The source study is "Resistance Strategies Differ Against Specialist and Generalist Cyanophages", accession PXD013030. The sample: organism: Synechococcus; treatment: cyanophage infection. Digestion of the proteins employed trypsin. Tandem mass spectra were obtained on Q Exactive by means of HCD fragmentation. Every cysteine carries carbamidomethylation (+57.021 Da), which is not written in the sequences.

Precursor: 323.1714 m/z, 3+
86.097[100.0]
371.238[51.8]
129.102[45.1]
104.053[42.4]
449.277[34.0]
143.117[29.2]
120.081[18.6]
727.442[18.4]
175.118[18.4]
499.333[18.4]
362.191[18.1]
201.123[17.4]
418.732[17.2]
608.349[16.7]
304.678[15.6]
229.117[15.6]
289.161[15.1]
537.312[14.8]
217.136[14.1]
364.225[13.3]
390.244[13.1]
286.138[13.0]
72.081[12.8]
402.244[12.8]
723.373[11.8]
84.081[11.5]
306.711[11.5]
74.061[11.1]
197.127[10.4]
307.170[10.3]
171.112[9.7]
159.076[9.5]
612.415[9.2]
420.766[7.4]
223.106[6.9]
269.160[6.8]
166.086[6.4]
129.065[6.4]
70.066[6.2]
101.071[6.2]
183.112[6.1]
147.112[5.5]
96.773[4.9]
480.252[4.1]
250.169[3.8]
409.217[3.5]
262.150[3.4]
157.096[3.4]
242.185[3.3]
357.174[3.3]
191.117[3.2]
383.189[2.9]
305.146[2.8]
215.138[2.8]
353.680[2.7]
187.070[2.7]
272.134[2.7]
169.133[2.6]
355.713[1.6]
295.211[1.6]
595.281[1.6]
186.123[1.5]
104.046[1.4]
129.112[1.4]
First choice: MLDAFSRK (confidence 99%)
Molecular formula: C42H70N12O12S
Mass error: -3.4 ppm
Bond coverage: 6 of 7
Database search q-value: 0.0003
Neutral mass: 966.492 Da
Residues the ladder does not order: S6-R7
Identified fragments:
86.097[100.0] Imm-L/I
371.238[51.8] ?
129.102[45.1] y(1)-H2O
104.053[42.4] Imm-M
449.277[34.0] ?
143.117[29.2] ?
120.081[18.6] Imm-F
727.442[18.4] ?
175.118[18.4] ?
499.333[18.4] ?
362.191[18.1] y(6)++
201.123[17.4] ?
418.732[17.2] y(7)++
608.349[16.7] y(5)
304.678[15.6] y(5)++
229.117[15.6] ?
289.161[15.1] ?
537.312[14.8] y(4)
217.136[14.1] a(2)
364.225[13.3] ?
390.244[13.1] y(3)
286.138[13.0] ?
72.081[12.8] ?
402.244[12.8] ?
723.373[11.8] y(6)
84.081[11.5] Imm-K-NH3
306.711[11.5] ?
74.061[11.1] y(1)++
197.127[10.4] ?
307.170[10.3] ?
171.112[9.7] ?
159.076[9.5] ?
612.415[9.2] ?
420.766[7.4] ?
223.106[6.9] ?
269.160[6.8] y(4)++
166.086[6.4] ?
129.065[6.4] ?
70.066[6.2] ?
101.071[6.2] ?
183.112[6.1] ?
147.112[5.5] y(1)
96.773[4.9] ?
480.252[4.1] ?
250.169[3.8] ?
409.217[3.5] ?
262.150[3.4] ?
157.096[3.4] ?
242.185[3.3] ?
357.174[3.3] ?
191.117[3.2] ?
383.189[2.9] ?
305.146[2.8] ?
215.138[2.8] ?
353.680[2.7] y(6)-NH3++
187.070[2.7] ?
272.134[2.7] ?
169.133[2.6] ?
355.713[1.6] ?
295.211[1.6] ?
595.281[1.6] ?
186.123[1.5] ?
104.046[1.4] ?
129.112[1.4] Imm-R